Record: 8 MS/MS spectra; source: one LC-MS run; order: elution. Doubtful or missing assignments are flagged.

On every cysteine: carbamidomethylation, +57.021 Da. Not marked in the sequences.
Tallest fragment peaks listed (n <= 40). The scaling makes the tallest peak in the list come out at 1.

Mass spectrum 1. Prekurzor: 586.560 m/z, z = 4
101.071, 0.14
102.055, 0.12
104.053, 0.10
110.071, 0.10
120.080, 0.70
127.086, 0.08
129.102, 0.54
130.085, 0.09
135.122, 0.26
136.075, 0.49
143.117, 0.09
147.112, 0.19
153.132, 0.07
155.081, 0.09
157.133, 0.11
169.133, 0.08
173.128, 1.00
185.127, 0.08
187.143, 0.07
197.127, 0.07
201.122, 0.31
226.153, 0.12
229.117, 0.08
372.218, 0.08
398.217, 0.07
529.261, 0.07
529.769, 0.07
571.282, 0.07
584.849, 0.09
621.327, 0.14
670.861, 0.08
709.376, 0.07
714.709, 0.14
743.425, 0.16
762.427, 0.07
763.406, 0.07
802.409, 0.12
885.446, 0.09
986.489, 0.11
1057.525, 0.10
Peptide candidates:
1) TVPKTVDNFVALATGEKGFGYK selected as M+1 (0.45)
2) TVPKTVDN[+0.9840]FVALATGEKGFGYK (0.40)
Deamidation and a 13C precursor both add about 1 Da.
Organism: Homo sapiens
Annotated peaks for the leading candidate:
101.071, 0.14 [?]
102.055, 0.12 [imm. E]
104.053, 0.10 [?]
110.071, 0.10 [?]
120.080, 0.70 [imm. F]
127.086, 0.08 [?]
129.102, 0.54 [y1-H2O]
130.085, 0.09 [y1-NH3]
135.122, 0.26 [?]
136.075, 0.49 [imm. Y]
143.117, 0.09 [?]
147.112, 0.19 [y1]
153.132, 0.07 [?]
155.081, 0.09 [?]
157.133, 0.11 [int AL-CO]
169.133, 0.08 [int VP-CO]
173.128, 1.00 [a2]
185.127, 0.08 [int AL]
187.143, 0.07 [?]
197.127, 0.07 [int VP]
201.122, 0.31 [b2]
226.153, 0.12 [int PK]
229.117, 0.08 [?]
372.218, 0.08 [?]
398.217, 0.07 [?]
529.261, 0.07 [y10(2+)]
529.769, 0.07 [?]
571.282, 0.07 [y5]
584.849, 0.09 [?]
621.327, 0.14 [y12(2+)]
670.861, 0.08 [y13(2+)]
709.376, 0.07 [?]
714.709, 0.14 [y20(3+)]
743.425, 0.16 [?]
762.427, 0.07 [?]
763.406, 0.07 [?]
802.409, 0.12 [?]
885.446, 0.09 [y8]
986.489, 0.11 [y9]
1057.525, 0.10 [y10]

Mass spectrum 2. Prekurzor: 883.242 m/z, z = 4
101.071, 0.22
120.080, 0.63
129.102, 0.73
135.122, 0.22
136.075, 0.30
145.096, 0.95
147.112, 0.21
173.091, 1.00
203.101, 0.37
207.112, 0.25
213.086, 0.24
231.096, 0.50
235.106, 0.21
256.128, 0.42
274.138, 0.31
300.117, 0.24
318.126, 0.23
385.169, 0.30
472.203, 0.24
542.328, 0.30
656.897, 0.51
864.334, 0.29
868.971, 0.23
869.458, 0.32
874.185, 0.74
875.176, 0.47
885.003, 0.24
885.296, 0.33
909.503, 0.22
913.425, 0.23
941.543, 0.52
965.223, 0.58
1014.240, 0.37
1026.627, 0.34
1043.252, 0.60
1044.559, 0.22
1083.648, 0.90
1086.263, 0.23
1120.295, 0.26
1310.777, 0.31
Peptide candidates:
1) TATESFASDPILYRPVAVALDTKGPEIRTGLIK (0.90)
Intensity explained: 79%
Bonds covered: 11 of 32
Organism: Homo sapiens
Annotated peaks:
101.071, 0.22 [?]
120.080, 0.63 [imm. F]
129.102, 0.73 [y1-H2O]
135.122, 0.22 [?]
136.075, 0.30 [imm. Y]
145.096, 0.95 [a2]
147.112, 0.21 [y1]
173.091, 1.00 [b2]
203.101, 0.37 [int TE-CO]
207.112, 0.25 [int SF-CO]
213.086, 0.24 [int DP]
231.096, 0.50 [int TE]
235.106, 0.21 [int SF]
256.128, 0.42 [b3-H2O]
274.138, 0.31 [b3]
300.117, 0.24 [int SDP]
318.126, 0.23 [int TES]
385.169, 0.30 [b4-H2O]
472.203, 0.24 [b5-H2O]
542.328, 0.30 [y10(2+)]
656.897, 0.51 [y12(2+)]
864.334, 0.29 [?]
868.971, 0.23 [?]
869.458, 0.32 [?]
874.185, 0.74 [y24(3+)]
875.176, 0.47 [?]
885.003, 0.24 [?]
885.296, 0.33 [?]
909.503, 0.22 [?]
913.425, 0.23 [?]
941.543, 0.52 [y26(3+)]
965.223, 0.58 [y27(3+)]
1014.240, 0.37 [y28(3+)]
1026.627, 0.34 [y9]
1043.252, 0.60 [y29(3+)]
1044.559, 0.22 [?]
1083.648, 0.90 [y10]
1086.263, 0.23 [y30(3+)]
1120.295, 0.26 [?]
1310.777, 0.31 [y24(2+)]

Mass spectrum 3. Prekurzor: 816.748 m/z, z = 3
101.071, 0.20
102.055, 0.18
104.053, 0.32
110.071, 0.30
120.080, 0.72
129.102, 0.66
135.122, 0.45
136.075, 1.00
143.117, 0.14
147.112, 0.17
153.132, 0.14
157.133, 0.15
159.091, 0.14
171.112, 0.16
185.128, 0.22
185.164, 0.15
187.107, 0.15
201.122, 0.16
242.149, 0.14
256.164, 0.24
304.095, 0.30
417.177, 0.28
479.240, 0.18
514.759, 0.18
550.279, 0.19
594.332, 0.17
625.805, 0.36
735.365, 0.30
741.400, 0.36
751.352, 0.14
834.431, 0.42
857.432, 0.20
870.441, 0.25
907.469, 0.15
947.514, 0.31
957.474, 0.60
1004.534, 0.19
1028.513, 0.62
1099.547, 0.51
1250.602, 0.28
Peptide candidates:
1) AGYTDKVVIGMDVAASEFFRSGK (0.99)
Intensity explained: 82%
Bonds covered: 12 of 22
Organism: Homo sapiens
Annotated peaks:
101.071, 0.20 [a2]
102.055, 0.18 [imm. E]
104.053, 0.32 [imm. M]
110.071, 0.30 [?]
120.080, 0.72 [imm. F]
129.102, 0.66 [y1-H2O]
135.122, 0.45 [?]
136.075, 1.00 [imm. Y]
143.117, 0.14 [int IG-CO]
147.112, 0.17 [y1]
153.132, 0.14 [?]
157.133, 0.15 [?]
159.091, 0.14 [?]
171.112, 0.16 [int IG]
185.128, 0.22 [?]
185.164, 0.15 [?]
187.107, 0.15 [y2-NH3]
201.122, 0.16 [?]
242.149, 0.14 [int VAA]
256.164, 0.24 [?]
304.095, 0.30 [int GMD]
417.177, 0.28 [int IGMD]
479.240, 0.18 [y8(2+)]
514.759, 0.18 [y9(2+)]
550.279, 0.19 [y10(2+)]
594.332, 0.17 [y5]
625.805, 0.36 [b12(2+)]
735.365, 0.30 [b7]
741.400, 0.36 [y6]
751.352, 0.14 [y14(2+)]
834.431, 0.42 [b8]
857.432, 0.20 [y16(2+)]
870.441, 0.25 [y7]
907.469, 0.15 [?]
947.514, 0.31 [b9]
957.474, 0.60 [y8]
1004.534, 0.19 [b10]
1028.513, 0.62 [y9]
1099.547, 0.51 [y10]
1250.602, 0.28 [b12]

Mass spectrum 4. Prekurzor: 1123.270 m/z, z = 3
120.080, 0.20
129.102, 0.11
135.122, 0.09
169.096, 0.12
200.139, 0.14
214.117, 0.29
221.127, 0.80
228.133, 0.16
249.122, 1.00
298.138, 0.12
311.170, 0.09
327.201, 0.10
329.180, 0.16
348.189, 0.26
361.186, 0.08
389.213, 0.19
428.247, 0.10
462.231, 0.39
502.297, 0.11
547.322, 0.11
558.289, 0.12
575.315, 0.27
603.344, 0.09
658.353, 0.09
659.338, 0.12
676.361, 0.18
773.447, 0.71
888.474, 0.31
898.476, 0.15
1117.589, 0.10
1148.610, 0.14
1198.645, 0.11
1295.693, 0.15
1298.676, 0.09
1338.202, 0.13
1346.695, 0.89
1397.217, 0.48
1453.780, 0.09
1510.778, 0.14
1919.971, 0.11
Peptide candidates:
1) TFVNITPAEVGVLVGKDRSSFYVN[+0.9840]GLTLGGQK (0.90)
Intensity explained: 76%
Bonds covered: 11 of 31
Organism: Homo sapiens
Annotated peaks:
120.080, 0.20 [imm. F]
129.102, 0.11 [y1-H2O]
135.122, 0.09 [?]
169.096, 0.12 [int PA]
200.139, 0.14 [int NI-CO]
214.117, 0.29 [int VN]
221.127, 0.80 [a2]
228.133, 0.16 [int NI]
249.122, 1.00 [b2]
298.138, 0.12 [int PAE]
311.170, 0.09 [int NIT-H2O]
327.201, 0.10 [int VNI]
329.180, 0.16 [int NIT]
348.189, 0.26 [b3]
361.186, 0.08 [int FVN]
389.213, 0.19 [y4]
428.247, 0.10 [int VNIT]
462.231, 0.39 [b4]
502.297, 0.11 [y5]
547.322, 0.11 [a5]
558.289, 0.12 [b5-NH3]
575.315, 0.27 [b5]
603.344, 0.09 [y6]
658.353, 0.09 [b6-H2O]
659.338, 0.12 [b6-NH3]
676.361, 0.18 [b6]
773.447, 0.71 [y8]
888.474, 0.31 [y9]
898.476, 0.15 [?]
1117.589, 0.10 [prec-NH3(3+)]
1148.610, 0.14 [y22(2+)]
1198.645, 0.11 [?]
1295.693, 0.15 [?]
1298.676, 0.09 [?]
1338.202, 0.13 [y26-NH3(2+)]
1346.695, 0.89 [?]
1397.217, 0.48 [?]
1453.780, 0.09 [y28(2+)]
1510.778, 0.14 [?]
1919.971, 0.11 [?]

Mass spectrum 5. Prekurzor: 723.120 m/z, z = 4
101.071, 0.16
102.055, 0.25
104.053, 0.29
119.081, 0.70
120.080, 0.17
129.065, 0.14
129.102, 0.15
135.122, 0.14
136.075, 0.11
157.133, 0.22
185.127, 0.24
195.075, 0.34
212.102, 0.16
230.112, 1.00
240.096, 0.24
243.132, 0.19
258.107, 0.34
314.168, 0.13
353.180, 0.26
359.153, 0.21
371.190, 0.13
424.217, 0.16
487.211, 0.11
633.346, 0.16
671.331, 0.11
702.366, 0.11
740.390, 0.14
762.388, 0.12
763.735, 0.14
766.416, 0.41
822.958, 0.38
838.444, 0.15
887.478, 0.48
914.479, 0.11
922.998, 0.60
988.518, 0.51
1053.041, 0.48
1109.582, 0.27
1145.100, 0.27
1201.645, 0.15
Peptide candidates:
1) TQEQLALEMAELTARISQLEMARQK selected as M+1 (0.90)
Intensity explained: 80%
Bonds covered: 13 of 24
Organism: Homo sapiens
Annotated peaks:
101.071, 0.16 [imm. Q]
102.055, 0.25 [imm. E]
104.053, 0.29 [imm. M]
119.081, 0.70 [?]
120.080, 0.17 [?]
129.065, 0.14 [?]
129.102, 0.15 [y1-H2O]
135.122, 0.14 [?]
136.075, 0.11 [?]
157.133, 0.22 [int LA-CO]
185.127, 0.24 [int LA]
195.075, 0.34 [?]
212.102, 0.16 [b2-H2O]
230.112, 1.00 [b2]
240.096, 0.24 [int QE-H2O]
243.132, 0.19 [int LE]
258.107, 0.34 [int QE]
314.168, 0.13 [int ALE]
353.180, 0.26 [int EQL-H2O]
359.153, 0.21 [b3]
371.190, 0.13 [int EQL]
424.217, 0.16 [?]
487.211, 0.11 [b4]
633.346, 0.16 [y5]
671.331, 0.11 [b6]
702.366, 0.11 [y18(3+)]
740.390, 0.14 [?]
762.388, 0.12 [y6]
763.735, 0.14 [y20(3+)]
766.416, 0.41 [y13(2+)]
822.958, 0.38 [y14(2+)]
838.444, 0.15 [?]
887.478, 0.48 [y15(2+)]
914.479, 0.11 [y16-NH3(2+)]
922.998, 0.60 [y16(2+)]
988.518, 0.51 [y17(2+)]
1053.041, 0.48 [y18(2+)]
1109.582, 0.27 [y19(2+)]
1145.100, 0.27 [y20(2+)]
1201.645, 0.15 [y21(2+)]

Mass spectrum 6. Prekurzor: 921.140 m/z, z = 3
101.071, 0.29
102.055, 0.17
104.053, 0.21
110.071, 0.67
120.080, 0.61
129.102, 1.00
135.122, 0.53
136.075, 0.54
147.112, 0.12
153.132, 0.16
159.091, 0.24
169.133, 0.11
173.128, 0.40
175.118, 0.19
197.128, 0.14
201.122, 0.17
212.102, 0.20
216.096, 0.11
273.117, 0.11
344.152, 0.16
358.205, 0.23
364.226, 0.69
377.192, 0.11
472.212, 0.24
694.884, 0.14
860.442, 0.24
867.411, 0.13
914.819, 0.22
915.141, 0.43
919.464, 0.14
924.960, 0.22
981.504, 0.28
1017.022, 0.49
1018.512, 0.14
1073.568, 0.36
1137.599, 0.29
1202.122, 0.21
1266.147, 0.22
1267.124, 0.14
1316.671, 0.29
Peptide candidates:
1) KTQEQLALEMAELTARISQLEMAR selected as M+1 (0.90)
Intensity explained: 40%
Bonds covered: 12 of 23
Organism: Homo sapiens
Annotated peaks:
101.071, 0.29 [imm. Q]
102.055, 0.17 [imm. E]
104.053, 0.21 [imm. M]
110.071, 0.67 [?]
120.080, 0.61 [?]
129.102, 1.00 [?]
135.122, 0.53 [?]
136.075, 0.54 [?]
147.112, 0.12 [?]
153.132, 0.16 [?]
159.091, 0.24 [?]
169.133, 0.11 [?]
173.128, 0.40 [?]
175.118, 0.19 [y1]
197.128, 0.14 [?]
201.122, 0.17 [?]
212.102, 0.20 [?]
216.096, 0.11 [?]
273.117, 0.11 [?]
344.152, 0.16 [?]
358.205, 0.23 [b3]
364.226, 0.69 [?]
377.192, 0.11 [y3]
472.212, 0.24 [?]
694.884, 0.14 [y12(2+)]
860.442, 0.24 [y15(2+)]
867.411, 0.13 [?]
914.819, 0.22 [prec-H2O(3+)]
915.141, 0.43 [prec-NH3(3+)]
919.464, 0.14 [?]
924.960, 0.22 [y16(2+)]
981.504, 0.28 [y17(2+)]
1017.022, 0.49 [y18(2+)]
1018.512, 0.14 [?]
1073.568, 0.36 [y19(2+)]
1137.599, 0.29 [y20(2+)]
1202.122, 0.21 [y21(2+)]
1266.147, 0.22 [y22(2+)]
1267.124, 0.14 [?]
1316.671, 0.29 [y23(2+)]

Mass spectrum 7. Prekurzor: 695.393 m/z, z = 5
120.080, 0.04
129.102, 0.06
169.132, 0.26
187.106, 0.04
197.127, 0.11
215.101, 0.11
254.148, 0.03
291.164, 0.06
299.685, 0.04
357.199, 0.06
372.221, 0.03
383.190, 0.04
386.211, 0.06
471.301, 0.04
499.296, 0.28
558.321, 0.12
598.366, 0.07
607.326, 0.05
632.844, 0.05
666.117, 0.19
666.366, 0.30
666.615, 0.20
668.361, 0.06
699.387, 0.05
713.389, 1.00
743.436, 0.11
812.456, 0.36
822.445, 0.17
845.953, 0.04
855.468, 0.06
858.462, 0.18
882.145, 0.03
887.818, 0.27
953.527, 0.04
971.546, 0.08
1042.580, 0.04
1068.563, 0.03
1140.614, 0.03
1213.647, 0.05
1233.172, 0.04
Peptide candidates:
1) RTGAIVDVPVGEELLGRVVDALGNAIDGKGPIGSK (0.90)
Intensity explained: 80%
Bonds covered: 15 of 34
Organism: Homo sapiens
Annotated peaks:
120.080, 0.04 [?]
129.102, 0.06 [y1-H2O]
169.132, 0.26 [int VP-CO]
187.106, 0.04 [int VD-CO]
197.127, 0.11 [int VP]
215.101, 0.11 [int VD]
254.148, 0.03 [int PVG]
291.164, 0.06 [y3]
299.685, 0.04 [b6(2+)]
357.199, 0.06 [b7(2+)]
372.221, 0.03 [y8(2+)]
383.190, 0.04 [int PVGE]
386.211, 0.06 [b4]
471.301, 0.04 [a5]
499.296, 0.28 [b5]
558.321, 0.12 [y6]
598.366, 0.07 [b6]
607.326, 0.05 [y13(2+)]
632.844, 0.05 [?]
666.117, 0.19 [?]
666.366, 0.30 [?]
666.615, 0.20 [?]
668.361, 0.06 [?]
699.387, 0.05 [y15(2+)]
713.389, 1.00 [b7]
743.436, 0.11 [y8]
812.456, 0.36 [b8]
822.445, 0.17 [y25(3+)]
845.953, 0.04 [?]
855.468, 0.06 [y26(3+)]
858.462, 0.18 [y9]
882.145, 0.03 [?]
887.818, 0.27 [y27(3+)]
953.527, 0.04 [y10-H2O]
971.546, 0.08 [y10]
1042.580, 0.04 [y11]
1068.563, 0.03 [?]
1140.614, 0.03 [?]
1213.647, 0.05 [y13]
1233.172, 0.04 [y25(2+)]

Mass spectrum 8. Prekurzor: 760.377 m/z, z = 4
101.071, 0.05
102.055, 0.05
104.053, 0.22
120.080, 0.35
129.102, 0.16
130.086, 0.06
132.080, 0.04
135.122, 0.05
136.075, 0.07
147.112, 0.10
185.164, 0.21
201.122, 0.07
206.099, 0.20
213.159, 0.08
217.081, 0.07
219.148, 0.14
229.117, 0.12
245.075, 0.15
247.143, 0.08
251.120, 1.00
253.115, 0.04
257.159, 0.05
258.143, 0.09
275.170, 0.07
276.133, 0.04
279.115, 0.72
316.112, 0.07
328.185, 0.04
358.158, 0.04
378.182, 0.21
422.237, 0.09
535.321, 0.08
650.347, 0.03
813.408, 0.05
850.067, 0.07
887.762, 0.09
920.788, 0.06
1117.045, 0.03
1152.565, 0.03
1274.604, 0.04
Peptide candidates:
1) MFVLDEADEMLSRGFKDQIYDIFQK (0.90)
Intensity explained: 94%
Bonds covered: 11 of 24
Organism: Homo sapiens
Annotated peaks:
101.071, 0.05 [imm. Q]
102.055, 0.05 [imm. E]
104.053, 0.22 [imm. M]
120.080, 0.35 [imm. F]
129.102, 0.16 [y1-H2O]
130.086, 0.06 [y1-NH3]
132.080, 0.04 [?]
135.122, 0.05 [?]
136.075, 0.07 [imm. Y]
147.112, 0.10 [y1]
185.164, 0.21 [int VL-CO]
201.122, 0.07 [int LS]
206.099, 0.20 [?]
213.159, 0.08 [int VL]
217.081, 0.07 [int DE-CO]
219.148, 0.14 [int FV-CO]
229.117, 0.12 [int LD]
245.075, 0.15 [int DE]
247.143, 0.08 [int FV]
251.120, 1.00 [a2]
253.115, 0.04 [?]
257.159, 0.05 [y2-H2O]
258.143, 0.09 [y2-NH3]
275.170, 0.07 [y2]
276.133, 0.04 [int FQ]
279.115, 0.72 [b2]
316.112, 0.07 [int DEA]
328.185, 0.04 [int VLD]
358.158, 0.04 [int LDE]
378.182, 0.21 [b3]
422.237, 0.09 [y3]
535.321, 0.08 [y4]
650.347, 0.03 [y5]
813.408, 0.05 [y6]
850.067, 0.07 [y21(3+)]
887.762, 0.09 [y22(3+)]
920.788, 0.06 [y23(3+)]
1117.045, 0.03 [y18(2+)]
1152.565, 0.03 [y19(2+)]
1274.604, 0.04 [y21(2+)]

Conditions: Origin (species): Homo sapiens. The peptides result from digestion with trypsin. Spectra were acquired by HCD fragmentation.